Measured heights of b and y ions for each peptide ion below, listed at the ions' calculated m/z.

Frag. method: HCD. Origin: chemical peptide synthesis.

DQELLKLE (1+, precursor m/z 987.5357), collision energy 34
872.5088,78 y7+
840.4825,1173 b7+
744.4502,79 y6+
727.3985,126 b6+
615.4076,196 y5+
599.3035,930 b5+
502.3235,724 y4+
486.2195,4924 b4+
389.2395,2668 y3+
373.1354,10000 b3+
261.1445,362 y2+
244.0928,3926 b2+
148.0604,41 y1+

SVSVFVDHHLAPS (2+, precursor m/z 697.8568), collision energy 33
1208.6058,685 y11+
1192.6110,1345 b11+
1121.5739,1204 y10+
1022.5054,1064 y9+
1008.4897,1309 b9+
875.4370,472 y8+
871.4308,475 b8+
776.3686,432 y7+
734.3719,95 b7+
661.3416,552 y6+
645.3355,126 b12++
604.8066,239 y11++
596.8091,341 b11++
561.2905,345 y10++
524.2827,532 y5+
520.2766,217 b5+
511.7563,226 y9++
504.7485,339 b9++
373.2082,350 b4+
274.1397,3401 y3+
203.1026,10000 y2+
187.1077,3630 b2+
106.0499,39 y1+

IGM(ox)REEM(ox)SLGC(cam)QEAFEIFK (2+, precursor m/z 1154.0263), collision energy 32
1553.6393,1364 b13+
1424.5967,1127 b12+
1341.6508,1483 y11+
1296.5381,1340 b11+
1228.5667,1503 y10+
1136.5074,1456 b10+
1079.4860,3662 b9+
966.4019,1609 b8+
879.3699,1165 b7+
812.8419,3049 b14++
777.3233,3879 b13++
754.4134,1857 y6+
732.3345,2145 b6+
683.3763,3206 y5+
536.3079,3857 y4+
407.2653,5229 y3+
294.1812,10000 y2+
147.1128,3228 y1+

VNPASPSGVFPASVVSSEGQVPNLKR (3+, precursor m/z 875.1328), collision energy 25
1814.9760,58 y17+
1667.9075,294 y16+
1499.8176,77 y14+
1412.7856,29 y13+
1313.7172,197 y12+
1214.6488,305 y11+
1211.6055,47 b13+
1205.6399,2012 y24++
1157.1135,622 y23++
1127.6167,138 y10+
1121.5950,3523 y22++
1078.0790,10000 y21++
1040.5847,128 y9+
1029.5526,583 y20++
986.0366,549 y19++
957.5258,238 y18++
956.4836,70 b10+
911.5421,324 y8+
907.9916,1183 y17++
854.5207,55 y7+
834.4574,914 y16++
809.4152,109 b9+
785.9310,24 y15++
750.4125,28 y14++
726.4621,151 y6+
710.3468,72 b8+
657.3622,115 y12++
653.3253,76 b7+
627.3937,834 y5+
607.8280,159 y11++
566.2933,46 b6+
564.3120,59 y10++
469.2405,1551 b5+
456.2747,120 y8++
427.7640,27 y7++
382.2085,1218 b4+
314.2005,34 y5++
311.1714,468 b3+
303.2139,65 y2+
214.1186,1924 b2+
175.1190,254 y1+